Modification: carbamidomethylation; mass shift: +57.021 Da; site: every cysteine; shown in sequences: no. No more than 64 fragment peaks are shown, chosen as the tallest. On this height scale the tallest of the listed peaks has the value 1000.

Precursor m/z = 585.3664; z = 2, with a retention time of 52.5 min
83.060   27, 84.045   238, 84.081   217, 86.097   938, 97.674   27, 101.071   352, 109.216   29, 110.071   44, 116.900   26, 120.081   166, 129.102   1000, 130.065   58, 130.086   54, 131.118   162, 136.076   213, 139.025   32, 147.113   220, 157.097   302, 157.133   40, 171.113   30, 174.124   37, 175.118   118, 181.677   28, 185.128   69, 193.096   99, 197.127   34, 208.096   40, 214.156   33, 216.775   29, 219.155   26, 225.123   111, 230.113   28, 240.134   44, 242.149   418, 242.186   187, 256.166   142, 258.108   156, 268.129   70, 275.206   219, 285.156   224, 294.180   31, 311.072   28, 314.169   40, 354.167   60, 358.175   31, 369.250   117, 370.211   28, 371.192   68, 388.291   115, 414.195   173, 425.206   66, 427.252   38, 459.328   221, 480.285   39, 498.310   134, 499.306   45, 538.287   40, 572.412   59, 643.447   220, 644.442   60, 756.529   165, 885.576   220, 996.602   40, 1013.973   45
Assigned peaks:
* 84.045 = imm(E-18)
* 84.081 = imm(K-17)
* 86.097 = imm(L/I)
* 101.071 = imm(Q)
* 129.102 = a1
* 130.086 = y1-17
* 147.113 = y1
* 157.097 = b1
* 157.133 = internal LA-28
* 185.128 = internal LA
* 230.113 = internal QE-28
* 242.186 = internal LK
* 256.166 = internal ALA
* 258.108 = internal QE
* 268.129 = b2-17
* 275.206 = y2
* 285.156 = b2
* 314.169 = internal ELA
* 369.250 = internal LALA
* 371.192 = internal QEL
* 388.291 = y3
* 414.195 = b3
* 427.252 = internal ELAL
* 459.328 = y4
* 498.310 = y9-18(2+)
* 572.412 = y5
* 643.447 = y6
* 756.529 = y7
* 885.576 = y8
* 996.602 = y9-17
Best candidate: (+43.01)-LQELALALKK
Certainty: almost certain, 99%
Theoretical neutral mass: 1168.7180 Da; Precursor error: +0.2 ppm; Matched intensity: 72%; Source protein: Transmembrane protein 120A (TMEM120A, Q9BXJ8); Location: 58-67; Organism: Homo sapiens; Order taken from the database: none

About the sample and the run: The sample was taken from Homo sapiens. Conditions of this sample: material: lung tissue; clinical group: lung squamous cell carcinoma tumor; method: label-free LC-MS/MS, Q Exactive, basic reversed-phase fractionation; fraction: bRPLC fraction 10. Protease used: trypsin. Tandem mass spectra were obtained by HCD.